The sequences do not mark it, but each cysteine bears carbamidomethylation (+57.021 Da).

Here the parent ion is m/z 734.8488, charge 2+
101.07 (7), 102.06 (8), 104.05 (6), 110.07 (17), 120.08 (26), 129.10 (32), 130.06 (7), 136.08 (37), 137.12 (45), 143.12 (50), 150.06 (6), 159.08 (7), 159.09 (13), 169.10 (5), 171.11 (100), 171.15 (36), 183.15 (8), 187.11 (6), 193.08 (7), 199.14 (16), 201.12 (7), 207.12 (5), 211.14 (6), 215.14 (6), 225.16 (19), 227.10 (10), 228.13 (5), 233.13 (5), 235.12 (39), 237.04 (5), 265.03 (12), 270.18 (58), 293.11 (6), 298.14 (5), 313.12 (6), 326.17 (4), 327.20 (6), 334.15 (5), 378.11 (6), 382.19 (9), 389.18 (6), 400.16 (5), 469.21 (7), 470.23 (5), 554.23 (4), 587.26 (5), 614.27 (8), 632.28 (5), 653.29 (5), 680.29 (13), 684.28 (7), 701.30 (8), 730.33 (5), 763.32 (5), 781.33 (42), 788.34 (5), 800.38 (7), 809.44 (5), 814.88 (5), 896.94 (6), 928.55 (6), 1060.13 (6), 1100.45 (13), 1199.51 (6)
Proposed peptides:
1. AVVVGFDPHFSYM: confident
Calculated mass: 1467.6857 Da
Intensity explained: 56%
Taxon: Homo sapiens
Neutral mass: 1467.683 Da
Identified fragments:
- Imm-M, 104.05
- Imm-H, 110.07
- Imm-F, 120.08
- Imm-Y, 136.08
- a2, 143.12
- y1, 150.06
- b2, 171.11
- internal VV-CO, 171.15
- internal VV, 199.14
- internal PH-CO, 207.12
- internal PH, 235.12
- b3, 270.18
- y2, 313.12
- internal PHFSY, 632.28
- y5, 684.28
- y6-H2O, 763.32
- y6, 781.33
- y9, 1100.45
- y10, 1199.51

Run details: Organism(s): Homo sapiens. Sample conditions: material: cell lysate; method: SILAC, Q Exactive; silac pair: MCF-10A vs MCF-7. The method of fragmentation was HCD.